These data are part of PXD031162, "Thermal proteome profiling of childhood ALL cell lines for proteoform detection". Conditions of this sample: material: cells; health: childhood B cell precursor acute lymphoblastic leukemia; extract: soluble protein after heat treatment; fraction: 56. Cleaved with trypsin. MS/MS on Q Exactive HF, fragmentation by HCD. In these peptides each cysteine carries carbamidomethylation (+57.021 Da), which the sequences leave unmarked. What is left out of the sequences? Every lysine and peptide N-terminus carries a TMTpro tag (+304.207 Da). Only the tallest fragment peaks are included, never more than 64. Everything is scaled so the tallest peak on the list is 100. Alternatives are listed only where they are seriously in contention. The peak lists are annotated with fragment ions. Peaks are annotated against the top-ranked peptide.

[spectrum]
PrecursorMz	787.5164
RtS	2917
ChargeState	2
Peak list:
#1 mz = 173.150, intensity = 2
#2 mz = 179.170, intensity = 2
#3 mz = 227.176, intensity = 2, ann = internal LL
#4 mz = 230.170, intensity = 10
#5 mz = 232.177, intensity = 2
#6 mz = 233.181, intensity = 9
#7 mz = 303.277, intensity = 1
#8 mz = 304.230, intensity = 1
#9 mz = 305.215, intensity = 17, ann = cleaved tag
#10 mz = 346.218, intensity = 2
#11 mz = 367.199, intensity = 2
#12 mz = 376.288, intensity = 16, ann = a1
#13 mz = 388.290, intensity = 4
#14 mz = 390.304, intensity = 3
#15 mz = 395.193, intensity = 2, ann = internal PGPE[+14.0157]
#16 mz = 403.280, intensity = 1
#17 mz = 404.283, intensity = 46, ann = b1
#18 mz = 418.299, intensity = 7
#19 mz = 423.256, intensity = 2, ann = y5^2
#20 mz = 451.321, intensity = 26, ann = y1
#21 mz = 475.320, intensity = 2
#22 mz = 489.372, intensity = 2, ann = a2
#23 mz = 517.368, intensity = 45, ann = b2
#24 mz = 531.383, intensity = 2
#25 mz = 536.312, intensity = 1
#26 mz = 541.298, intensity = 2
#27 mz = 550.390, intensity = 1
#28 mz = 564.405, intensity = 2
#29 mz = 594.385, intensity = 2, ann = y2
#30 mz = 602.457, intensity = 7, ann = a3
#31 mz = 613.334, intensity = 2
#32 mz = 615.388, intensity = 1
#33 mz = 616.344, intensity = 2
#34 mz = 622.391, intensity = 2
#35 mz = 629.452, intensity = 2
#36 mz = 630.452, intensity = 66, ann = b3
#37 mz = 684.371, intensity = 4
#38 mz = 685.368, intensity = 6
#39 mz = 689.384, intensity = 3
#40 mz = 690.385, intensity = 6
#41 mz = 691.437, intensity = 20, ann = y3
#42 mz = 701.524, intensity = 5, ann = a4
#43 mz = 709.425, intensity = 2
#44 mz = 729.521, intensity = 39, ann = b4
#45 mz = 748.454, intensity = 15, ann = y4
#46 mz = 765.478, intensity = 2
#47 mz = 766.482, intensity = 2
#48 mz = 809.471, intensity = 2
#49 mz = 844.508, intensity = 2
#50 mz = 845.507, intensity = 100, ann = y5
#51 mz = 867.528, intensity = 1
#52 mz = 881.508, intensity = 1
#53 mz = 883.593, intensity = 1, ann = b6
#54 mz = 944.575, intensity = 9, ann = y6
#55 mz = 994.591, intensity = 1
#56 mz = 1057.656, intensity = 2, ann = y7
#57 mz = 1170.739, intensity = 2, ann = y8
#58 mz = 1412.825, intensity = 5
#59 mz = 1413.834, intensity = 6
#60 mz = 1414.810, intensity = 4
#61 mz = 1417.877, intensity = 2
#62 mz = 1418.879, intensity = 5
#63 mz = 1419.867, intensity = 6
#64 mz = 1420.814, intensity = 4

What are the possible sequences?
* VLLVPGPE[+14.0157]K	highly likely, 90%

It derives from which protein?
Synaptic vesicle membrane protein VAT-1 homolog (VAT1, Q99536), residues 383 to 391.